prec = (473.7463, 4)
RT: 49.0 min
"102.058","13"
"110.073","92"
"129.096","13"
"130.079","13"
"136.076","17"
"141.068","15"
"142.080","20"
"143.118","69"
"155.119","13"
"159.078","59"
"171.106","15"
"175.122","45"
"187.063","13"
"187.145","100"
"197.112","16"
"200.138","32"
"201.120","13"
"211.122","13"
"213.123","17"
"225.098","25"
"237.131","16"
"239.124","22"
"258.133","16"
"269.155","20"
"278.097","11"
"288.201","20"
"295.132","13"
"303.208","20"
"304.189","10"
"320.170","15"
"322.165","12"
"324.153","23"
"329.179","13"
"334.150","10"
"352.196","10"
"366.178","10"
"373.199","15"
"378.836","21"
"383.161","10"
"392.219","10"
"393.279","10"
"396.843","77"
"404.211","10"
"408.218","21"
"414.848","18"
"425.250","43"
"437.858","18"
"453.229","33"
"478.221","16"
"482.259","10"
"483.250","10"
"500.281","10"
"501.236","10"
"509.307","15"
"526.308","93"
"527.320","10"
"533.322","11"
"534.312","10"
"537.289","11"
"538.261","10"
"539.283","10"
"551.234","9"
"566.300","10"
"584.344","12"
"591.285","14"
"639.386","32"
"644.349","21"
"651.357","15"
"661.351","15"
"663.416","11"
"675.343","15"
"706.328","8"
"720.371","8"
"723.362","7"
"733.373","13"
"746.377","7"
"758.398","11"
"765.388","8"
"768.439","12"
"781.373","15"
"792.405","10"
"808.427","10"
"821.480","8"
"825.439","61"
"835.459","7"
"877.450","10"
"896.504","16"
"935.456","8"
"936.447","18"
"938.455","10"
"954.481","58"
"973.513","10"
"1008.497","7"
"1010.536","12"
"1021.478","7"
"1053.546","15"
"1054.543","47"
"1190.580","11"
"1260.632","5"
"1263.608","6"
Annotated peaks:
- y1, 175.122
- y2, 288.201
- y4, 526.308
- y5, 639.386
- y6, 768.439
- y8, 896.504
- y9, 1010.536
- y7-17, 808.427
- a2, 159.078
- internal TLN, 329.179
- internal HTL, 352.196
- H immonium, 110.073
Hits:
1. DASGTVHTLNAGEITHLR (90%)
Mods: none
Chemical formula: C79H130N26O28
Calculated monoisotopic mass: 1890.9548 Da
Mass error: +0.7 ppm
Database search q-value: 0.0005
Protein match: biotin--[biotin carboxyl-carrier protein] ligase (Cgl0709, Q8NSG6)
Residues: 269-286
Organism: Corynebacterium glutamicum
Precursor neutral mass: 1890.956 Da
Order taken from the database: D1-L9, A11-G12, T15-H16

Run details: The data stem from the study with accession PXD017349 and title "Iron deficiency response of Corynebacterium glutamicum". Taxon: Corynebacterium glutamicum ATCC 13032. Sample conditions: strain: ATCC 13032; genotype: wild type; material: cells; medium: glucose minimal medium; time: late exponential phase; treatment: regular iron; dose: 36 µM iron. Proteolysis was carried out with trypsin. The experiment used TripleTOF 6600 as its mass spectrometer.